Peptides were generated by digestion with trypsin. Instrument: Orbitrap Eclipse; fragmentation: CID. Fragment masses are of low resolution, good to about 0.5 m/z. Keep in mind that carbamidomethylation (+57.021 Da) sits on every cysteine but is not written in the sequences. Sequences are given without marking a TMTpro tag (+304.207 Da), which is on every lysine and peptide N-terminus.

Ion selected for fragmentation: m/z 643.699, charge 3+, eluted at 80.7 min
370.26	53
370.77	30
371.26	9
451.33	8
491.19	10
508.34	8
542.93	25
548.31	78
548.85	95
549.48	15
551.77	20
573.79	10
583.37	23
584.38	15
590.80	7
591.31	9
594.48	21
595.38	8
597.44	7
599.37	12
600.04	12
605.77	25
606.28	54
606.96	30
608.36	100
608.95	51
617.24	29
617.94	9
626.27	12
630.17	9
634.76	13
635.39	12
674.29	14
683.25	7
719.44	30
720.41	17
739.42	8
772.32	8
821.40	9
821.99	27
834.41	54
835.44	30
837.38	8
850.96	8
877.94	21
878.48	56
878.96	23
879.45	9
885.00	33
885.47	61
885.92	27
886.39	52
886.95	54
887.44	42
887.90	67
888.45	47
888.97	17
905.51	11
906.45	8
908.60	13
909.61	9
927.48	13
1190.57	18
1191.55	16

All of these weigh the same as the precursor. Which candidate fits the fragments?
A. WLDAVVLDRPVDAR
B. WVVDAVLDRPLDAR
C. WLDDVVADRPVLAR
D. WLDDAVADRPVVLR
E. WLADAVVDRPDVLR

Which one? D, WLDDAVADRPVVLR. Tally of matched b and y ions: 4 for A, 4 for B, 6 for C, 14 for D and 6 for E.

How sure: 99%
Peaks accounted for:
| m/z | ion |
|---|---|
| 548.31 | y10 2+ |
| 878.48 | b13 2+ |
| 606.28 | y11 2+ |
| 834.41 | b4 |
| 370.26 | y6 2+ or y3-NH3 |
| 719.44 | b3 |
| 835.44 | b4 isotope |
| 583.37 | y5 |
| 1190.57 | b8 |
| 720.41 | b3 isotope |
| 1191.55 | b8 isotope |
| 674.29 | b9 2+ |
| 905.51 | b5 |
| 491.19 | b1 |
| 821.40 | b12 2+ |
| 739.42 | y6 |
| 906.45 | b5 isotope |
| 837.38 | y7-NH3 |
| 772.32 | b11 2+ |